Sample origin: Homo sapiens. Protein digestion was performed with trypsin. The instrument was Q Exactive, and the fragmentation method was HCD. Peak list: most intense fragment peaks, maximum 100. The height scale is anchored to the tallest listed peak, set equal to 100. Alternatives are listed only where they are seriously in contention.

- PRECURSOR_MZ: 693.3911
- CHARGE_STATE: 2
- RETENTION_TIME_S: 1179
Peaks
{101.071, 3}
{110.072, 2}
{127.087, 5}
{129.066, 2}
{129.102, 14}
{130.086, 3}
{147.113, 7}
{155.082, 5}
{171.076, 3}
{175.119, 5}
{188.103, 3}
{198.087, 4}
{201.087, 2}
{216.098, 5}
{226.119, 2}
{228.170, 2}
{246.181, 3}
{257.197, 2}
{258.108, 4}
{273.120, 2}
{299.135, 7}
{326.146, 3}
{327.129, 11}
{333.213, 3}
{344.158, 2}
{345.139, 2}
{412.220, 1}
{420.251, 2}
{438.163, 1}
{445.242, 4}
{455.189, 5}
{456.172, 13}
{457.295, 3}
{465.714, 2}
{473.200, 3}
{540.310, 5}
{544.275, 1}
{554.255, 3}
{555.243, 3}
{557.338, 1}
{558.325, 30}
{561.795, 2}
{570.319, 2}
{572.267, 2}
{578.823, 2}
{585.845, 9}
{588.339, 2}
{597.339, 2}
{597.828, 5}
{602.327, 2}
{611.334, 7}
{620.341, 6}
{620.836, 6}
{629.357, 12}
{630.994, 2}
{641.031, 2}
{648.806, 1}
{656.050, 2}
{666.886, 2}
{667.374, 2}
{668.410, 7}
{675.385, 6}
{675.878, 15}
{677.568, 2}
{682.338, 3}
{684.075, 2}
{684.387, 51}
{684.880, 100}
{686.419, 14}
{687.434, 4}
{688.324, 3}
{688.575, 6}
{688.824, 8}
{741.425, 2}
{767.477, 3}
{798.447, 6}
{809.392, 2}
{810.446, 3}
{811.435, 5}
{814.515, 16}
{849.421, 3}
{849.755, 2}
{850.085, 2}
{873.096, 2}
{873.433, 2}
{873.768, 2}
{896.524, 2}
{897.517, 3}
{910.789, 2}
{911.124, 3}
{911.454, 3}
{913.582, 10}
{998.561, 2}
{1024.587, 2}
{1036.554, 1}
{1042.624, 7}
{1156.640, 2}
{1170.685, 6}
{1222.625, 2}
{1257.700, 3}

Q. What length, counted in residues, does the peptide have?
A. Residues: 15.

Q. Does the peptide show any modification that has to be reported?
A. Nope.

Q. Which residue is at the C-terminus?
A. K, that is, lysine.

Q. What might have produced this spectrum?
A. KTSATVGPKAPSGGK
Reliability: 0.99

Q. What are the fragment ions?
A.
mz,ion
147.11,y1+
445.24,y5+
741.43,y8+
798.45,y9+
897.52,y10+
998.56,y11+
1156.64,y13+
578.82,y13++
1257.70,y14+
588.34,b6+
620.34,b14++
129.10,y1-H2O+
130.09,y1-NH3+
620.84,y14-NH3++
570.32,b6-H2O+
1222.63,b14-NH3+
611.33,b14-H2O++
684.39,precursor-H2O++
684.88,precursor-NH3++
299.14,PSGG internal

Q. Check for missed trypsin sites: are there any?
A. After K1 and K9; 2 in total.

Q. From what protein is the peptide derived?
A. Histone H2AX (H2AX, P16104), residues 120 to 134.

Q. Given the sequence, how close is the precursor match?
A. The calculated m/z is 693.3910, so the error is +0.2 ppm.